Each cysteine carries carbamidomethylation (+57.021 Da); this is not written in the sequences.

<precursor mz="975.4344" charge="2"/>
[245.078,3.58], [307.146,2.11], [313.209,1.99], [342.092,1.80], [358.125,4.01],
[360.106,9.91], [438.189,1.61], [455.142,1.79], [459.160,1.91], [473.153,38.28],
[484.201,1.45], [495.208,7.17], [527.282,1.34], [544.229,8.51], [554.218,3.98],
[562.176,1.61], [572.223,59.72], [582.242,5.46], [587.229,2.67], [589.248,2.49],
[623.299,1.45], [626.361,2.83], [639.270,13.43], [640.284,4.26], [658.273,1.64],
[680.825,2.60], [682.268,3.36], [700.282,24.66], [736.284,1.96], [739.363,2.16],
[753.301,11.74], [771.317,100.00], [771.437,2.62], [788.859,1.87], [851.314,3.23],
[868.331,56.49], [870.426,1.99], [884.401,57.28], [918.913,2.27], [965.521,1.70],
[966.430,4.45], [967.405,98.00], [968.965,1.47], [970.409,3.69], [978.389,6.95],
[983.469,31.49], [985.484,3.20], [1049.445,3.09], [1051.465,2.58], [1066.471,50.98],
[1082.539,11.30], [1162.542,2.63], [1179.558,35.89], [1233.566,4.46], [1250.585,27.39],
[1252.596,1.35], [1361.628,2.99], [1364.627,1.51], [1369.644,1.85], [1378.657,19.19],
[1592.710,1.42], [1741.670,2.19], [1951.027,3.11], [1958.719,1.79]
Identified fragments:
* 307.146 = y2 +CK
* 438.189 = y3 +M
* 495.208 = y4 +G
* 582.242 = y5 +S
* 639.270 = y6 +G
* 753.301 = y7 +N
* 868.331 = y8 +D
* 967.405 = y9 +V
* 484.201 = y9(2+)
* 1066.471 = y10 +V
* 1179.558 = y11 +L
* 1250.585 = y12 +A
* 1378.657 = y13 +Q
* 739.363 = y14(2+) +V
* 918.913 = y17(2+) +DED
* 358.125 = b3 +[Acetyl]-ADE
* 473.153 = b4 +D
* 572.223 = b5 +V
* 700.282 = b6 +Q
* 771.317 = b7 +A
* 884.401 = b8 +L
* 983.469 = b9 +V
* 1082.539 = b10 +V
* 736.284 = y7-17
* 851.314 = y8-17
* 1049.445 = y10-17
* 1162.542 = y11-17
* 1233.566 = y12-17
* 1361.628 = y13-17
* 680.825 = y13-18(2+)
* 455.142 = b4-18
* 554.218 = b5-18
* 682.268 = b6-18
* 544.229 = a5
* 966.430 = parent-18(2+)
* 245.078 = DE internal
* 342.092 = DED-18 internal
* 360.106 = DED internal
Leading candidate: [Acetyl]-ADEDVQALVVDNGSGMCK [firm]
Modified residues: acetylation on the N-terminus
Calculated mass: 1948.8506 Da
Mass error: +1.8 ppm
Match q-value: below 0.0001
Protein: Actin-1 (L914_14321, W2IIE4)
Organism: Phytophthora nicotianae

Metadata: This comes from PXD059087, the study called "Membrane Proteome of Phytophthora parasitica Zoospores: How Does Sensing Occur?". The sample was taken from Phytophthora nicotianae. Recorded for this sample: material: zoospore flagella membrane fraction; time: zoospore stage; medium: V8 liquid medium, then 2% water agar for 7 days, zoospores released in water; extract: membrane-enriched (Mem-PER), SDS-PAGE gel band in-gel tryptic digest. Proteins were digested with trypsin. Instrument used: timsTOF Pro.